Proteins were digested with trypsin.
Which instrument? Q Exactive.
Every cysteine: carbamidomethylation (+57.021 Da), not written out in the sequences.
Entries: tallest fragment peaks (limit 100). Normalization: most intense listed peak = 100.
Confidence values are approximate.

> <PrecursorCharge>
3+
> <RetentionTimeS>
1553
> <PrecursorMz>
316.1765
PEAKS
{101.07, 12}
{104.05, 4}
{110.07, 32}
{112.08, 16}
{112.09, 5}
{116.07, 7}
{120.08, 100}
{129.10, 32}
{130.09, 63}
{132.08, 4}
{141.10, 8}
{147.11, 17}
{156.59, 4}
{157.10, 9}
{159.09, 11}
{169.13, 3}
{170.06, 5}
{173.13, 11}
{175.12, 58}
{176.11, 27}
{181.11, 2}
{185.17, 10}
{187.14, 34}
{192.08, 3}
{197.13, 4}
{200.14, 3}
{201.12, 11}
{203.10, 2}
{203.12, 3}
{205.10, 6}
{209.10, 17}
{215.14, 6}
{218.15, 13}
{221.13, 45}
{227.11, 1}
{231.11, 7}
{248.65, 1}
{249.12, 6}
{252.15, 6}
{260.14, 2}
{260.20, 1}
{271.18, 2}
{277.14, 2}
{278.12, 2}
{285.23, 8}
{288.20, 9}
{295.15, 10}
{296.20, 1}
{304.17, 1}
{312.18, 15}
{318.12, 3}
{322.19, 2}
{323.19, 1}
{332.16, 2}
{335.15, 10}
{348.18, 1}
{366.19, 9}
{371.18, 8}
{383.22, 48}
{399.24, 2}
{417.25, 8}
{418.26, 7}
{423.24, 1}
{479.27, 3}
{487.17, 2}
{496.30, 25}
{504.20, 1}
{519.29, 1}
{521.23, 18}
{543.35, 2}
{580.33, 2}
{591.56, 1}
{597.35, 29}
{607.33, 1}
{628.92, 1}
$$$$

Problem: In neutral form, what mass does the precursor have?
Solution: Evaluating 3 × (m/z − 1.00728) gives 945.508 Da.

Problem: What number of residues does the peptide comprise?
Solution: 8 residues.

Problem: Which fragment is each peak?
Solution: 175.12 (y1); 312.18 (y2); 156.59 (y2++); 383.22 (y3); 496.30 (y4); 248.65 (y4++); 597.35 (y5); 423.24 (y7++); 203.10 (b2); 295.15 (y2-NH3); 366.19 (y3-NH3); 479.27 (y4-NH3); 580.33 (y5-NH3); 332.16 (b3-H2O); 181.11 (internal AH-CO); 187.14 (internal TI-CO); 197.13 (internal TI-H2O); 209.10 (internal AH); 215.14 (internal TI); 221.13 (internal TF-CO); 231.11 (internal TF-H2O); 249.12 (internal TF); 322.19 (internal IAH); 110.07 (Imm-H); 112.09 (Imm-R-NH3); 120.08 (Imm-F)

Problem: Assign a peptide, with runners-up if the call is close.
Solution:
1. TTFTIAHR: secure, 99%

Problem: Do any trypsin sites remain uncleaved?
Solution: It has none.